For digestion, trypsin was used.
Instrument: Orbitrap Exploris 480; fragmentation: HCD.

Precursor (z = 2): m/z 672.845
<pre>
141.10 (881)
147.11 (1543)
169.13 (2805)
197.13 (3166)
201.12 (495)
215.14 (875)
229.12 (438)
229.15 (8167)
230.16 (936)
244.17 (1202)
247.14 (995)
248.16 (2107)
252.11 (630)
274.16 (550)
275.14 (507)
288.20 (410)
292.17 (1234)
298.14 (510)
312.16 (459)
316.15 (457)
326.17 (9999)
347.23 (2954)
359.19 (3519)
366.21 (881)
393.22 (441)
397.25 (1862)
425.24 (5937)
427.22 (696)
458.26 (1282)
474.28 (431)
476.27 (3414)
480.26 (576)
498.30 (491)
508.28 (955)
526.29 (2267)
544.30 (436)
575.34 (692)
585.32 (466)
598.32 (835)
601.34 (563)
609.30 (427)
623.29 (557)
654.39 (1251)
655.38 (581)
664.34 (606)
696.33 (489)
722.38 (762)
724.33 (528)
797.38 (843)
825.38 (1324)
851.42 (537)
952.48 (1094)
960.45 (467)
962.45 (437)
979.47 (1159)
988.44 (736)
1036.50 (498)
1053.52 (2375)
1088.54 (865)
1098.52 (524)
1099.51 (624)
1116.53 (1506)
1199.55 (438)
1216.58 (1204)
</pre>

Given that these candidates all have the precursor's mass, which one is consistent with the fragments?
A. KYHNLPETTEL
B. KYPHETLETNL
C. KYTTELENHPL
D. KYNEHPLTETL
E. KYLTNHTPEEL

Option C: KYTTELENHPL.

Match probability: 0.99
Ion assignments:
ion	m/z
y2	229.15
y9	1053.52
b9	1116.53
b2	292.17
y10	1216.58
b8	979.47
y8	952.48
y3	366.21
a9	1088.54
y6	722.38
b9-NH3	1099.51
parent-NH3(2+)	664.34
y4	480.26
b2-H2O	274.16
y7	851.42
b9-H2O	1098.52
b2-NH3	275.14
y9-NH3	1036.50
b5(2+)	312.16
b3	393.22
y10-NH3	1199.55
b8-NH3	962.45
y5	609.30